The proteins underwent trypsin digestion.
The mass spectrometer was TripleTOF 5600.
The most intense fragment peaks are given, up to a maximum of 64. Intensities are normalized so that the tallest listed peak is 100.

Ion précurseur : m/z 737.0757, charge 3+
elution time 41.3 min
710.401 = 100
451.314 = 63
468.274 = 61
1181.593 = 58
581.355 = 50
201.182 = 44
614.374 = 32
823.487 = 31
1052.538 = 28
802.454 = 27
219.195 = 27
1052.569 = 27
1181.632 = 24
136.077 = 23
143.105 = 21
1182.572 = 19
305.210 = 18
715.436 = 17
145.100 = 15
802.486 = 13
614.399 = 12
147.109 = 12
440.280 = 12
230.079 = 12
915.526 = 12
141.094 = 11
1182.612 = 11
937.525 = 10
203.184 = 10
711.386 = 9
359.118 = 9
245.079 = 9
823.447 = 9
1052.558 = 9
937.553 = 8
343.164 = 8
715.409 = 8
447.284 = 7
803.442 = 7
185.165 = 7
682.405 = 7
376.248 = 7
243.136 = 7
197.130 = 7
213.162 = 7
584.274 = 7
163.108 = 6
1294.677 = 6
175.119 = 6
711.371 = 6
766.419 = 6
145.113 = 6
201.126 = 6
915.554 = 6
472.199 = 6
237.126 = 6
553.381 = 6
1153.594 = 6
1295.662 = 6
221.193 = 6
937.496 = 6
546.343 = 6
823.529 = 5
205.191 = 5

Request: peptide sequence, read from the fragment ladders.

The 3+ precursor ion, m/z 737.0757, has neutral mass 2208.205 Da.

y fragments, read from the C-terminus, starting with one water and one proton (19.018):
y1 451.314: +432.296 = K(+304.21)
y2 614.374: +163.060 = Y
y3 715.436: +101.062 = T
y4 802.454: +87.018 = S
y5 915.554: +113.100 = L/I
Between the last y ion and the whole peptide (MH+): 1293.66 = an unread stretch

b ions read from the N-terminal end; the starting point is a proton (1.007):
b1 468.274: +467.267 = Y with the terminal +304.21
b2 581.355: +113.081 = L/I
b3 710.401: +129.046 = E
b4 823.487: +113.086 = L/I
b5 937.525: +114.038 = N
b6 1052.558: +115.033 = D
b7 1181.593: +129.035 = E
b8 1294.677: +113.084 = L/I

The matched peptide is (+304.21)-YLEINDEILSTYK(+304.21), calculated mass 2208.214 Da. The ladders do not distinguish L from I.

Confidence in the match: 0.99
Assigned peaks:
| m/z | ion |
|---|---|
| 136.08 | imm(Y) |
| 305.21 | whole tag |
| 359.12 | int. NDE |
| 440.28 | a1 |
| 451.31 | y1 |
| 468.27 | b1 |
| 472.20 | int. EIND |
| 581.36 | b2 |
| 614.37 | y2 |
| 682.41 | a3 |
| 710.40 | b3 |
| 715.44 | y3 |
| 802.45 | y4 |
| 823.49 | b4 |
| 915.55 | y5 |
| 937.53 | b5 |
| 1052.56 | b6 |
| 1153.59 | a7 |
| 1181.59 | b7 |
| 1294.68 | b8 |